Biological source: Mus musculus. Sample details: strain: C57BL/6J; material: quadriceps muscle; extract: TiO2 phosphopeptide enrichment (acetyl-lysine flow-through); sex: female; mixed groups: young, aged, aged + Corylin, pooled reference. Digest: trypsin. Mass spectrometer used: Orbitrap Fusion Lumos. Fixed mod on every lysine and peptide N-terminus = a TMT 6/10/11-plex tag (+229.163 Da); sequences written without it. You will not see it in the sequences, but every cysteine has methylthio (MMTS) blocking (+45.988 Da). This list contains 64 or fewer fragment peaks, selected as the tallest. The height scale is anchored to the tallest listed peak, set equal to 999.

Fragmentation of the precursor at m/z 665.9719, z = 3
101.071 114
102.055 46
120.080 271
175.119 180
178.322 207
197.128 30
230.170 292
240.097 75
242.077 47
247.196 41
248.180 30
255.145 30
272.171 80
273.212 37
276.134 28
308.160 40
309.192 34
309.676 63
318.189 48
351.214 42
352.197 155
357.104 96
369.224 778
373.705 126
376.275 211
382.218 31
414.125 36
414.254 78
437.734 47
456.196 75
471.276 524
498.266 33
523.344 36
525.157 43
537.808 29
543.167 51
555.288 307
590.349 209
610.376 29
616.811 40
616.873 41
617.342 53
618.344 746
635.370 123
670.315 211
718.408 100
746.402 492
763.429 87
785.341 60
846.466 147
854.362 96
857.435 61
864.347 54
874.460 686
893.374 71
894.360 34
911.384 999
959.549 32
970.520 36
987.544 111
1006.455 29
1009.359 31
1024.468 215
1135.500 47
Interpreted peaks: 101.071 = immonium Q, 102.055 = immonium E, 120.080 = immonium F, 175.119 = y1, 230.170 = whole tag, 255.145 = y2-NH3, 272.171 = y2, 276.134 = int FQ, 351.214 = y3-H2O, 352.197 = y3-NH3, 369.224 = y3, 414.254 = b2, 456.196 = y9-H3PO4++, 471.276 = b3, 498.266 = y4, 555.288 = y5, 590.349 = a4, 618.344 = b4, 670.315 = y6, 718.408 = a5, 746.402 = b5, 785.341 = y7, 846.466 = a6, 854.362 = y8-H3PO4, 857.435 = b6-NH3, 874.460 = b6, 911.384 = y9-H3PO4, 959.549 = a7, 970.520 = b7-NH3, 987.544 = b7, 1009.359 = y9, 1024.468 = y10-H3PO4
ID: PSGFQQIGS(+79.97)DDGEPPR (high, 99%)
Modified residues: phosphorylation on S9; Mass error: +0.0 ppm; Bond coverage: 13 of 15; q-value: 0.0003; Organism: Mus musculus; Measured neutral mass: 1994.894 Da; Stretches of unproven order: P1-S2, G8-S9